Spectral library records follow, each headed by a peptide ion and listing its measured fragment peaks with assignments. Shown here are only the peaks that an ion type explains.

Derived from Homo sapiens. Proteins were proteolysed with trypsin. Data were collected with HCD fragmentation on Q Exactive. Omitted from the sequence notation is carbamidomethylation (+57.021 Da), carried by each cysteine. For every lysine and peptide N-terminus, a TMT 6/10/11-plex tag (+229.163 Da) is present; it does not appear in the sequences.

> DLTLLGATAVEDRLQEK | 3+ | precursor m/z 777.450
230.170 1.000 = tag ion
345.197 0.829 = b1
376.276 0.476 = y1
430.286 0.189 = a2
451.785 0.772 = y5 2+
458.281 0.337 = b2
505.319 0.211 = y2
509.298 0.350 = y6 2+
541.318 0.133 = b3-H2O
559.329 0.601 = b3
633.377 0.224 = y3
644.417 0.160 = a4
654.402 0.121 = b4-H2O
672.413 0.737 = b4
746.462 0.223 = y4
771.444 0.158 = precursor-H2O 3+
773.426 0.385 = y12 2+
785.498 0.410 = b5
829.967 0.295 = y13 2+
842.520 0.299 = b6
886.509 0.187 = y14 2+
913.560 0.207 = b7
937.031 0.250 = y15 2+
993.576 0.249 = y16 2+
1014.602 0.124 = b8
1129.610 0.116 = y7-NH3
1545.843 0.241 = y12
1658.925 0.139 = y13
Reliability: 0.99

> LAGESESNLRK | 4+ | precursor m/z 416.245
187.071 0.095 = GE internal
189.087 0.125 = ES-CO internal
199.071 0.067 = ES-H2O internal
202.082 0.065 = SN internal
217.082 0.076 = ES internal
230.170 1.000 = tag ion
315.259 0.401 = a1
323.234 0.059 = y3 2+
343.254 0.963 = b1
376.275 0.397 = y1
380.254 0.075 = y4 2+
386.296 0.131 = a2
414.291 0.756 = b2
423.771 0.791 = y5 2+
443.318 0.069 = a3
471.312 0.917 = b3
479.287 0.218 = y6-H2O 2+
488.292 0.343 = y6 2+
515.350 0.136 = y2-NH3
531.808 0.619 = y7 2+
572.360 0.188 = a4
587.324 0.126 = y8-H2O 2+
600.355 0.268 = b4
628.436 0.087 = y3-NH3
Reliability: 0.99